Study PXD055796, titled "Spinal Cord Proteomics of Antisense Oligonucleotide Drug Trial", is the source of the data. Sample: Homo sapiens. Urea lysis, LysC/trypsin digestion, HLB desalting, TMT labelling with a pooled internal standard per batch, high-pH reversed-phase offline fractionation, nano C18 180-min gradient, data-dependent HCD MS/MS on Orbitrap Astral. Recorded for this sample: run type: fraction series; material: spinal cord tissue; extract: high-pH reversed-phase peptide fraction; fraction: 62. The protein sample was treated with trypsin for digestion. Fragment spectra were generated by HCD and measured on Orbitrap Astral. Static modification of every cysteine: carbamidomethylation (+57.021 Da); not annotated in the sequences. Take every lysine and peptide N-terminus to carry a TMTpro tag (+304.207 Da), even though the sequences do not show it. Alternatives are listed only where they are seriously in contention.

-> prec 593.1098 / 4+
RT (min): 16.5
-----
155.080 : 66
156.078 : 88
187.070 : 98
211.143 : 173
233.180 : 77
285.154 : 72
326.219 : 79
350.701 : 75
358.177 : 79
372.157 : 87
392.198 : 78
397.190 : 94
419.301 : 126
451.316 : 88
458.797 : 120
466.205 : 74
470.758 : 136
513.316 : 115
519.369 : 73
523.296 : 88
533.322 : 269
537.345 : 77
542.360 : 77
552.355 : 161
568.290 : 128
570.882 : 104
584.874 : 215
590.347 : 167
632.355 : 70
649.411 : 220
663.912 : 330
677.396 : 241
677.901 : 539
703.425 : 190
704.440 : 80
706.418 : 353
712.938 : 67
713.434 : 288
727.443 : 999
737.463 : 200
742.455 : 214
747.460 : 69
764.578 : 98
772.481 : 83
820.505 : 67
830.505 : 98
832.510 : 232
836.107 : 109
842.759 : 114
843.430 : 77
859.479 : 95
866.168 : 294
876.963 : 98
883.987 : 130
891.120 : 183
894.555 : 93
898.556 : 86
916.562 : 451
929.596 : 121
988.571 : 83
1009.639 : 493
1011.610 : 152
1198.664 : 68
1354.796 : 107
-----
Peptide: IDLRPVLGEGVPILASFLR (prob. 0.90)
Molecular formula: C104[13C]7H186N26[15N]2O28
Calculated mass: 2368.4167 Da
Precursor mass error: -2.8 ppm
Bonds covered: 5 of 18
Protein match: Cullin-associated NEDD8-dissociated protein 1 (CAND1, Q86VP6)
Position in protein: 642-660
Neutral mass: 2368.410 Da
Order not fixed by the main ion series: I1-D2, L3-G8, E9-G10, P12-I13, L14-R19
Explained peaks:
b2: 533.322
b8²⁺: 584.874
y13-H2O²⁺: 677.396
b10²⁺: 677.901
y6: 706.418
b11²⁺: 727.443
b13²⁺: 832.510
y8-H2O: 898.556
y8: 916.562
b10: 1354.796